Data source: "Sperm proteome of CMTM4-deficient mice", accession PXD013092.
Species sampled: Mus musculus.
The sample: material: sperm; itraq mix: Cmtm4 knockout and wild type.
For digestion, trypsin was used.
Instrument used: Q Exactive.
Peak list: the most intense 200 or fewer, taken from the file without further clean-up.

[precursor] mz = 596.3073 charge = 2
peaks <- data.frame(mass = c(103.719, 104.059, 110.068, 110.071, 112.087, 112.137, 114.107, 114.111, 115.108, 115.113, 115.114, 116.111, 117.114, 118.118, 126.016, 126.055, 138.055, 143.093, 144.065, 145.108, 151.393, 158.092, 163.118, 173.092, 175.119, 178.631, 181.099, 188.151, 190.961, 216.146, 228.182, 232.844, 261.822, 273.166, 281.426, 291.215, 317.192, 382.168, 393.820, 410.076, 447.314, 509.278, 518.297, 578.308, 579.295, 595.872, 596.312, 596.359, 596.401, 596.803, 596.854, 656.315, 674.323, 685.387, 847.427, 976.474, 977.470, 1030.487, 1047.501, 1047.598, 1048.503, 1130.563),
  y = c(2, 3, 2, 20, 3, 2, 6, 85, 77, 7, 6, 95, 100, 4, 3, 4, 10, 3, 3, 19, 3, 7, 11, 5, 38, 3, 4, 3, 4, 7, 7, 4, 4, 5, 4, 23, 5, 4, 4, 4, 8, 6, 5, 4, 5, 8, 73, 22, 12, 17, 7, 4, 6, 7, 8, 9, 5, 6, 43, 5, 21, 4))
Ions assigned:
175.12 y1
518.30 y4
847.43 y7
976.47 y8
216.15 b1
674.32 b5
158.09 y1-NH3
656.32 b5-H2O
188.15 a1
317.19 a2
596.31 p²⁺
112.09 R-NH3 immonium
145.11 intact tag
114.11 reporter
114.11 reporter
115.11 reporter
115.11 reporter
115.11 reporter
116.11 reporter
117.11 reporter
118.12 reporter iso1
977.47 y8 iso1
Possible identities:
1. (+144.10)-AENSQLTER (confidence 0.95)
Modified residues: an iTRAQ 4-plex tag on the N-terminus
Chemical formula: C45[13C]3H82N15[15N]O19
Matched intensity: 64%
Bond coverage: 4 of 8
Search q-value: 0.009
Neutral mass: 1190.600 Da
Residues whose order the peaks leave open: N3-Q5, L6-E8